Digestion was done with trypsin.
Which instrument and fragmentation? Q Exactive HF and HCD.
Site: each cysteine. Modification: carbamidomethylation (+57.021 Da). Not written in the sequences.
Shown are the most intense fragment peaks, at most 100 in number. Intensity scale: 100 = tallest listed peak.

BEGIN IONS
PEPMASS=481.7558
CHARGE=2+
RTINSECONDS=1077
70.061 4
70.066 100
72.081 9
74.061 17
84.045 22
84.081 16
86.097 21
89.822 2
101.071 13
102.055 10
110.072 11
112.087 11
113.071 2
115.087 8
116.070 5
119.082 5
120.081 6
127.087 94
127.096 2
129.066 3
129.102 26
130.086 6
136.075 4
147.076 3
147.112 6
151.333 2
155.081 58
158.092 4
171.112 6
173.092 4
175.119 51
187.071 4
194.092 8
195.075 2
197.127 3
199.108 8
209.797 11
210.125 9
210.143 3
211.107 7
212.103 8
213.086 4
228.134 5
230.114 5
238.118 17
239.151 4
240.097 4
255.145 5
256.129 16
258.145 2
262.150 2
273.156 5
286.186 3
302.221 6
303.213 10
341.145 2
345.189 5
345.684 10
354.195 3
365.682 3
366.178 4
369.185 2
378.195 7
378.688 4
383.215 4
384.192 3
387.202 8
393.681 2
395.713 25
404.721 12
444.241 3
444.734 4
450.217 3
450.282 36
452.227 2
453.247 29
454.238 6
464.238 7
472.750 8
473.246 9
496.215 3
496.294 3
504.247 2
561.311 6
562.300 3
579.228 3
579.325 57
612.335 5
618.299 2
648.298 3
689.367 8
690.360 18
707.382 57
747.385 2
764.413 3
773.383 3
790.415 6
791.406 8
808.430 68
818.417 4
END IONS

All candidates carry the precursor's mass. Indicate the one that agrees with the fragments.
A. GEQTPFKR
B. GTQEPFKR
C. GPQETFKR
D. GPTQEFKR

Pick D, GPTQEFKR. b and y ions matched: 5 for A, 4 for B, 7 for C and 11 for D.

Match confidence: 0.99
Identified fragments:
immonium P	70.066
immonium T	74.061
immonium E-H2O	84.045
immonium K-NH3	84.081
immonium Q	101.071
immonium E	102.055
immonium R-NH3	112.087
immonium F	120.081
a2	127.087
b2	155.081
y1-NH3	158.092
int PT-CO	171.112
y1	175.119
int PT	199.108
int TQ-H2O	212.103
a3	228.134
int TQ	230.114
b3-H2O	238.118
b3	256.129
y2-NH3	286.186
y2	303.213
y5-H2O++	345.189
y5-NH3++	345.684
y5++	354.195
b4-H2O	366.178
y6-H2O++	395.713
y6++	404.721
y7-H2O++	444.241
y7-NH3++	444.734
y3	450.282
y7++	453.247
precursor-H2O++	472.750
precursor-NH3++	473.246
y4-H2O	561.311
y4-NH3	562.300
y4	579.325
y5-H2O	689.367
y5-NH3	690.360
y5	707.382
y6-H2O	790.415
y6-NH3	791.406
y6	808.430